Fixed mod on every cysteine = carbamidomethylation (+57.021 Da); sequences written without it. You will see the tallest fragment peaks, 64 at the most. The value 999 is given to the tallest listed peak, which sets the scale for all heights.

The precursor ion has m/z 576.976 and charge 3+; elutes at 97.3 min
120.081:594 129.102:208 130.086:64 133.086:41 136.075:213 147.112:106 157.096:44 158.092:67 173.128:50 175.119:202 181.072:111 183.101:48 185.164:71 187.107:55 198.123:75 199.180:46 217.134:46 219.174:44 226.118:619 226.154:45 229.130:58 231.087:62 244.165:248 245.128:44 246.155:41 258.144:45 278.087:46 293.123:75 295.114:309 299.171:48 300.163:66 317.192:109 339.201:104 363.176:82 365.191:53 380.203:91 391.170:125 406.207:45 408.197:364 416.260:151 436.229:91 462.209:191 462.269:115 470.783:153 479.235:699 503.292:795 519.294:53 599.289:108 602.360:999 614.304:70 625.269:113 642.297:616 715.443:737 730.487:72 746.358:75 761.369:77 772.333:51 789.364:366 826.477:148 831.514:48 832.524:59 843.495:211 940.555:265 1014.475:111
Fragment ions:
ion	m/z
y1 +R	175.119
y2 +A	246.155
y3 +A	317.192
y4 +V	416.260
y5 +S	503.292
y6 +V	602.360
y7 +I	715.443
y8 +Q	843.495
y9 +P	940.555
y9(2+)	470.783
b1 +[Carbamyl]-H	181.072
b2 +N	295.114
b3 +I	408.197
b4 +A	479.235
b5 +Y	642.297
b6 +F	789.364
b8 +PQ	1014.475
y1-NH3	158.092
y2-NH3	229.130
y3-NH3	300.163
y8-NH3	826.477
y9-NH3(2+)	462.269
b2-NH3	278.087
b3-NH3	391.170
b4-NH3	462.209
b5-NH3	625.269
b6-NH3	772.333
a3	380.203
a5	614.304
a6	761.369
int. VS	187.107
int. PQ-CO	198.123
int. FP-CO	217.134
int. PQ	226.118
int. FP	245.128
int. SVA	258.144
int. NIA	299.171
int. PQI	339.201
Imm-F	120.081
Imm-Y	136.075
Best candidate: [Carbamyl]-HNIAYFPQIVSVAAR
Estimated confidence: 99%
Modifications: carbamylation on the N-terminus
Calculated monoisotopic mass: 1727.9107 Da
Matched intensity: 84%
Bond coverage: 14 of 14
Protein match: Isochorismatase domain-containing protein 2 (ISOC2, Q96AB3)
Neutral mass: 1727.906 Da

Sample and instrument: The biological source of the sample is Homo sapiens. Protein digestion was performed with trypsin. Fragmentation was done with HCD.